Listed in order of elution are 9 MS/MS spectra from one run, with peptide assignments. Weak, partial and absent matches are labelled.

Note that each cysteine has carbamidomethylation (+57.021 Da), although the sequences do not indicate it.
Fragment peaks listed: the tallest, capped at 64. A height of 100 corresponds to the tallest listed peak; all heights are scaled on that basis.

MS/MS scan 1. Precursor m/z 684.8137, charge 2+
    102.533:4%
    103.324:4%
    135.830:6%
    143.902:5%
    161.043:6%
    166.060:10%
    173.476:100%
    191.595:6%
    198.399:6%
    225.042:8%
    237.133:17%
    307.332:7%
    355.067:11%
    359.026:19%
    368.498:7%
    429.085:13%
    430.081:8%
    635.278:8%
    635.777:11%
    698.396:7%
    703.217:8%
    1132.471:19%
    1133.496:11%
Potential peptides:
* VHSEGGYGSQGYK | low
Matched peaks:
  237.133 b2
  635.278 y12++
  635.777 y12++ iso1
  1132.471 y11

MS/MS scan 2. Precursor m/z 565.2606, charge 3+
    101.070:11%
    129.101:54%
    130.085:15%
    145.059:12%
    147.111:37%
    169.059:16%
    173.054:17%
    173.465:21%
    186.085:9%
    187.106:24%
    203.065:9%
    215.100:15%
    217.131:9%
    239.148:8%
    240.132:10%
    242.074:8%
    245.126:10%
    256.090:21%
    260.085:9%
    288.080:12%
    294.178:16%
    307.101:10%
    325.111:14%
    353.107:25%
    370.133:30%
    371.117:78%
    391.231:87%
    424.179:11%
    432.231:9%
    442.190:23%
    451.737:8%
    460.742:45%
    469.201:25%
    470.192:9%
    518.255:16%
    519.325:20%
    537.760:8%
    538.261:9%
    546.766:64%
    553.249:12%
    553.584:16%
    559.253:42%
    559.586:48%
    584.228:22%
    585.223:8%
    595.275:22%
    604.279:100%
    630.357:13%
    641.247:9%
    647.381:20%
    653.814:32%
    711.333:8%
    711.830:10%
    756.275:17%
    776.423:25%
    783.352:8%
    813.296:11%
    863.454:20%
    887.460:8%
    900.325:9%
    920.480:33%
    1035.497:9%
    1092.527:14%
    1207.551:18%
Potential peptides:
* QGSDVDGDGSEQKPFK | very high
Matched peaks:
  101.070 a1
  129.101 y1-H2O
  130.085 y1-NH3
  145.059 internal-GS
  147.111 y1
  169.059 b2-NH3
  173.054 internal-DG
  186.085 b2
  187.106 internal-DV-CO
  203.065 internal-SD
  215.100 internal-DV
  242.074 internal-GSD-H2O
  245.126 a3
  256.090 b3-NH3
  260.085 internal-GSD
  288.080 internal-DGD
  294.178 y2
  370.133 b4-H2O
  371.117 b4-NH3
  391.231 y3
  432.231 y7++
  451.737 y8-H2O++
  460.742 y8++
  469.201 b5-H2O
  518.255 y9++
  519.325 y4
  537.760 y10-H2O++
  538.261 y10-H2O++ iso1
  546.766 y10++
  559.253 precursor-H2O+++
  559.586 precursor-NH3+++
  584.228 b6-H2O
  595.275 y11-H2O++
  604.279 y11++
  630.357 y5-NH3
  641.247 b7-H2O
  647.381 y5
  653.814 y12++
  756.275 b8-H2O
  776.423 y6
  783.352 y15++
  813.296 b9-H2O
  863.454 y7
  900.325 b10-H2O
  920.480 y8
  1035.497 y9
  1092.527 y10
  1207.551 y11

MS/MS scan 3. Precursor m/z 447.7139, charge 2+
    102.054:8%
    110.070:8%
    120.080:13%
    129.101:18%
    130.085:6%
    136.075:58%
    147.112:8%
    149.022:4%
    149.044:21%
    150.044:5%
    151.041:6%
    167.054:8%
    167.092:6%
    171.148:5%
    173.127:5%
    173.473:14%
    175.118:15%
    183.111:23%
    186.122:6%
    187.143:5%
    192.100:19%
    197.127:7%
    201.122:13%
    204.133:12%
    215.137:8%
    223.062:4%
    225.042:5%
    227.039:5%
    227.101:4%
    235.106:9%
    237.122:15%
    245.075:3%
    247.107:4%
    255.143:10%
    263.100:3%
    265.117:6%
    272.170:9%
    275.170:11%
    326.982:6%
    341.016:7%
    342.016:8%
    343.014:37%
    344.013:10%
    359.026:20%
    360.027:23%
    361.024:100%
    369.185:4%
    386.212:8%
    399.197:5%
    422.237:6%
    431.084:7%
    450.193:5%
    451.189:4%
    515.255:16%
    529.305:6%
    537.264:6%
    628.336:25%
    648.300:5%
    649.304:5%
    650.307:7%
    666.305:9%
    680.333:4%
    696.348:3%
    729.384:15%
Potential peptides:
* EVEDFAGK | high
Matched peaks:
  102.054 a1
  120.080 imm. F
  129.101 y1-H2O
  130.085 y1-NH3
  147.112 y1
  186.122 y2-H2O
  201.122 a2
  204.133 y2
  275.170 y3
  422.237 y4
  537.264 y5
  648.300 y6-H2O
  666.305 y6
Probable co-eluting peptide: YTIENPR (2+), giving y1 175.118, b2 265.117, y2 272.170, y3 386.212, y4 515.255, y5 628.336, y6 729.384

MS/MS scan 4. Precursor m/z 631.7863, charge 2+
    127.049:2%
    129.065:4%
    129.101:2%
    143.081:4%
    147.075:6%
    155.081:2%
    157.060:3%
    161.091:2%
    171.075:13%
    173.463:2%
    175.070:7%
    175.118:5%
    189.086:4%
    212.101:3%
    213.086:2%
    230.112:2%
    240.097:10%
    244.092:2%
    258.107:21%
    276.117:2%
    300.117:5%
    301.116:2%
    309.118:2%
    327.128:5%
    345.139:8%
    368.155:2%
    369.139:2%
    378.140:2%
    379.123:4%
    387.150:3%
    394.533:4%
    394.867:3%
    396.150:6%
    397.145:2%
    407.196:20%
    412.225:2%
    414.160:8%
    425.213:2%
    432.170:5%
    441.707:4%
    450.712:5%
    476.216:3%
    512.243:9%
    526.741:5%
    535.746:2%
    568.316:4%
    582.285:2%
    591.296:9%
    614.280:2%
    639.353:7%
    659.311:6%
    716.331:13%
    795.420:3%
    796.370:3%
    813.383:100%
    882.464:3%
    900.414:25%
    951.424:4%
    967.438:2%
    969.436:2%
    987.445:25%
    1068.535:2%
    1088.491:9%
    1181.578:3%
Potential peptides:
* SSTSSPGFSSYR | very high
Matched peaks:
  147.075 a2
  155.081 internal-PG
  157.060 b2-H2O
  161.091 internal-ST-CO
  171.075 internal-ST-H2O
  175.070 b2
  175.118 y1
  189.086 internal-ST
  258.107 b3-H2O
  276.117 b3
  345.139 b4-H2O
  407.196 y7++
  425.213 y3
  432.170 b5-H2O
  441.707 y8-H2O++
  450.712 y8++
  512.243 y4
  535.746 y10-H2O++
  659.311 y5
  716.331 y6
  813.383 y7
  900.414 y8
  969.436 y9-H2O
  987.445 y9
  1088.491 y10

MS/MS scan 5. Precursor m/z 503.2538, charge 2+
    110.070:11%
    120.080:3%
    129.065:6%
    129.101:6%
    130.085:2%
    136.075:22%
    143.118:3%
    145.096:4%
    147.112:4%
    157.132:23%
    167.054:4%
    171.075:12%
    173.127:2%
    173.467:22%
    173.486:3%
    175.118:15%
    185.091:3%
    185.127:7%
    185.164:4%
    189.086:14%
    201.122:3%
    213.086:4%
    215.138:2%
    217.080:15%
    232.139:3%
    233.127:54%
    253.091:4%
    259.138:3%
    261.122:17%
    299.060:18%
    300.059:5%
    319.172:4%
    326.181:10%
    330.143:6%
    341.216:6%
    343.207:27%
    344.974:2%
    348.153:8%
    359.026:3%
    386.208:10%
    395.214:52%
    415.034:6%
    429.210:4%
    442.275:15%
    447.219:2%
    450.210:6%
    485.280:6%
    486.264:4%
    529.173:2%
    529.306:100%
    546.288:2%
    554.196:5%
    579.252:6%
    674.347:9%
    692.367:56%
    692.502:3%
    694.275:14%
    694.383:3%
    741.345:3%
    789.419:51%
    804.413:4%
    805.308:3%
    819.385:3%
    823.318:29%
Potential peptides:
* TDPYSVPAR | very high
Matched peaks:
  136.075 imm. Y
  175.118 y1
  185.091 internal-DP-CO
  189.086 a2
  213.086 internal-DP
  217.080 b2
  233.127 internal-PY-CO
  261.122 internal-PY
  326.181 y3-NH3
  330.143 internal-PYS-H2O
  343.207 y3
  348.153 internal-PYS
  386.208 y7-H2O++
  395.214 y7++
  442.275 y4
  447.219 internal-PYSV
  529.306 y5
  692.367 y6
  789.419 y7

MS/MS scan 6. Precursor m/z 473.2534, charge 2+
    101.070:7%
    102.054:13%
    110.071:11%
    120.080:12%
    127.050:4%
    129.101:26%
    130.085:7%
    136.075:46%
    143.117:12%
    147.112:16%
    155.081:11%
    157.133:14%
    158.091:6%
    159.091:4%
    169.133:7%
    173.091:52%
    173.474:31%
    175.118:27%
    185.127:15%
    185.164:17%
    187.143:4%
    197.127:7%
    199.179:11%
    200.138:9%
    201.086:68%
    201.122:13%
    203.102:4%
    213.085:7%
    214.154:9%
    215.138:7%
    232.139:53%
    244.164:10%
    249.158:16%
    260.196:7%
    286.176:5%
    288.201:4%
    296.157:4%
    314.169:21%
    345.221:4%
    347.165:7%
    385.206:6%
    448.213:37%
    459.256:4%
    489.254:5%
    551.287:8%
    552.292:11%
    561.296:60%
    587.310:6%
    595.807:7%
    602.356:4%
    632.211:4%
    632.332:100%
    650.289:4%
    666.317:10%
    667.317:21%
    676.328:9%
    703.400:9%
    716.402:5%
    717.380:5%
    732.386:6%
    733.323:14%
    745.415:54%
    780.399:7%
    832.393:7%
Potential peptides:
* AEIALTDGR | very high
Matched peaks:
  102.054 imm. E
  157.133 internal-IA-CO
  158.091 y1-NH3
  173.091 a2
  175.118 y1
  185.127 internal-IA
  187.143 internal-LT-CO
  197.127 internal-LT-H2O
  201.086 b2
  215.138 internal-LT
  232.139 y2
  286.176 a3
  296.157 b3-H2O
  314.169 b3
  347.165 y3
  385.206 b4
  448.213 y4
  561.296 y5
  632.332 y6
  745.415 y7

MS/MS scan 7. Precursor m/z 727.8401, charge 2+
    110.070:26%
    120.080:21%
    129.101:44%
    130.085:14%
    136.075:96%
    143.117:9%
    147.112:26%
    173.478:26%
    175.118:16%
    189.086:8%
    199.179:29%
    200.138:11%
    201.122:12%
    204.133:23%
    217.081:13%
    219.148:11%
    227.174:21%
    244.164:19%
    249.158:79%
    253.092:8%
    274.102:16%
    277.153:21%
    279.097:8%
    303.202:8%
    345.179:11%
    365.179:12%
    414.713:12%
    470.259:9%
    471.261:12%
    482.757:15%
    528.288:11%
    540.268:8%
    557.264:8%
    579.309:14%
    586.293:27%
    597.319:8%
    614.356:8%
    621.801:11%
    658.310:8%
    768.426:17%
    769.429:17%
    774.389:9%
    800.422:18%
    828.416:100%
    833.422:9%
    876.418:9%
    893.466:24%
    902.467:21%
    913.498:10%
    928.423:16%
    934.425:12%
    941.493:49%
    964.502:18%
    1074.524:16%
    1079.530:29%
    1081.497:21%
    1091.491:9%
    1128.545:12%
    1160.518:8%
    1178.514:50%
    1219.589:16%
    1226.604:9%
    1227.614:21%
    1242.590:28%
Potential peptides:
* YISYTDDTFTTK | high
Matched peaks:
  120.080 imm. F
  129.101 y1-H2O
  130.085 y1-NH3
  136.075 imm. Y
  147.112 y1
  249.158 a2
  277.153 b2
  579.309 y5-H2O
  597.319 y5
  928.423 y8
  1091.491 y9
  1160.518 y10-H2O
  1178.514 y10
Probable co-eluting peptide: TSRPDTAVIYDAGEKFEVGK (3+), giving b2 189.086, y2 204.133, y3 303.202, b5 557.264, b6 658.310, b8 828.416, y8 893.466, b9 941.493, y9 964.502, y10 1079.530, b11 1219.589, y11 1242.590

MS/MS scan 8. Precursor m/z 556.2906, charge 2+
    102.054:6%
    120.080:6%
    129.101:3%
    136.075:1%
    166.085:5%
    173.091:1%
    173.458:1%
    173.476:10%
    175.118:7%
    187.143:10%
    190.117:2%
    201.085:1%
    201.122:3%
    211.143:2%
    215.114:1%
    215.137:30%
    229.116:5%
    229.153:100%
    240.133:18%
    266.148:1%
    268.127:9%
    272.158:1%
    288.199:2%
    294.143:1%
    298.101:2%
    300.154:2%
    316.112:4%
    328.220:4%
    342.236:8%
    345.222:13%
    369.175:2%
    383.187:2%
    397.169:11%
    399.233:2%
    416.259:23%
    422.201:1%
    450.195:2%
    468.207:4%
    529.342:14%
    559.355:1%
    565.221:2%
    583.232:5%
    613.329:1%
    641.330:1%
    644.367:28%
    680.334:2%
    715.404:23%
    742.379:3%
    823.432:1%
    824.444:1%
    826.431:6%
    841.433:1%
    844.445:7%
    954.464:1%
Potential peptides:
* [Gln->pyro-Glu]-QGVEADIAGLR | very high
Matched peaks:
  102.054 imm. E
  173.091 internal-EA-CO
  175.118 y1
  201.085 internal-EA
  201.122 internal-VE-CO
  229.116 internal-VE
  240.133 a3
  268.127 b3
  288.199 y2
  298.101 internal-EAD-H2O
  300.154 internal-VEA
  316.112 internal-EAD
  345.222 y3
  369.175 a4
  397.169 b4
  399.233 y4-NH3
  416.259 y4
  450.195 b5-H2O
  468.207 b5
  529.342 y5
  565.221 b6-H2O
  583.232 b6
  644.367 y6
  715.404 y7
  826.431 y8-H2O
  844.445 y8

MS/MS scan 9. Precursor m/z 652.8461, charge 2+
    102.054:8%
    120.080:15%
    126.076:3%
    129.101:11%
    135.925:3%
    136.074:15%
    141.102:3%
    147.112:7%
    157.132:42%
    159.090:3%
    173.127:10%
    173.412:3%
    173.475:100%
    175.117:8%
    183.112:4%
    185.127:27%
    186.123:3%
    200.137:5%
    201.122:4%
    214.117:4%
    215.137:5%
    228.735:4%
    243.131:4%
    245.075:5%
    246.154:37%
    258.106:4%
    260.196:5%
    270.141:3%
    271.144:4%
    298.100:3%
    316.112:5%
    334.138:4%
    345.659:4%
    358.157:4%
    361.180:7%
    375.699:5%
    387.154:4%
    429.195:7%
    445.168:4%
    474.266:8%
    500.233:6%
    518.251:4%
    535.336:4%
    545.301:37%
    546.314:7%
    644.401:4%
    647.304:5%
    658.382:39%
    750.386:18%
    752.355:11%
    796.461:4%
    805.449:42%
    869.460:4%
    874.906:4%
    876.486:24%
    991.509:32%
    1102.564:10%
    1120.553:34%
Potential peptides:
* ALEDAFLAIDAR | very high
Matched peaks:
  102.054 imm. E
  120.080 imm. F
  157.132 a2
  175.117 y1
  185.127 b2
  215.137 internal-LE-CO
  243.131 internal-LE
  245.075 internal-ED
  246.154 y2
  298.100 internal-EDA-H2O
  316.112 internal-EDA
  334.138 internal-DAF
  358.157 internal-LED
  361.180 y3
  429.195 b4
  474.266 y4
  500.233 b5
  545.301 y5
  647.304 b6
  658.382 y6
  805.449 y7
  876.486 y8
  991.509 y9
  1120.553 y10

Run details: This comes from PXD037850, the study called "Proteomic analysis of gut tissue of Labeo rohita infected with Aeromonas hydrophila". Sample: Labeo rohita. Recorded for this sample: material: intestine tissue; treatment: vehicle (PBS injection); time: 48 hours post infection. Protease used: trypsin. Tandem mass spectra were obtained on Orbitrap Fusion by means of HCD fragmentation.